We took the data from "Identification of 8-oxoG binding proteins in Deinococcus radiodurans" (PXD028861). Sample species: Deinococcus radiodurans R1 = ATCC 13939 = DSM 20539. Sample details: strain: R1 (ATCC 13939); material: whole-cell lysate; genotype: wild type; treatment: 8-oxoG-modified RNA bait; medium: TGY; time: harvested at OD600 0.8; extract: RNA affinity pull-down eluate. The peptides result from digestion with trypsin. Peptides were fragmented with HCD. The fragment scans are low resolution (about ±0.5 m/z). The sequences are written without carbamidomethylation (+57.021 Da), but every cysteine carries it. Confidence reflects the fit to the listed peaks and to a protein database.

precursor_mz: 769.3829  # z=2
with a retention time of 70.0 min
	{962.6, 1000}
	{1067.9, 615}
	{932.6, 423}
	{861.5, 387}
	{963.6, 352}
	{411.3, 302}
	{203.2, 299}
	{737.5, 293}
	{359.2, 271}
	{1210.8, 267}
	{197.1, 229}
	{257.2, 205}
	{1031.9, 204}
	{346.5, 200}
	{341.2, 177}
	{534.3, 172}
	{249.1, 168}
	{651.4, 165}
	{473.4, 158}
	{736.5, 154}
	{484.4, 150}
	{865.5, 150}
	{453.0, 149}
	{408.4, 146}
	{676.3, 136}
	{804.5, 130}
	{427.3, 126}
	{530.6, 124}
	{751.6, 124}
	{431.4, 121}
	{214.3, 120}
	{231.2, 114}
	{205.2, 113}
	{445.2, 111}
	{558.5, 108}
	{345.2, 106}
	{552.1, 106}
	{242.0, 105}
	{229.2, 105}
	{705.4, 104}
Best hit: VMFEVAGVTEEQAK
Certainty: 99%
Modifications: none; Error: +1.2 ppm; Intensity explained: 23%; Backbone bonds with an ion: 7 of 13; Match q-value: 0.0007; Measured neutral mass: 1536.751 Da; Residues the ladder does not order: V1-M2, F3-E4, T9-E11, Q12-K14
Fragment assignments:
203.2	a2
231.2	b2
346.5	y3
431.4	y8^2+
705.4	y6
804.5	y7
861.5	y8
932.6	y9
1031.9	y10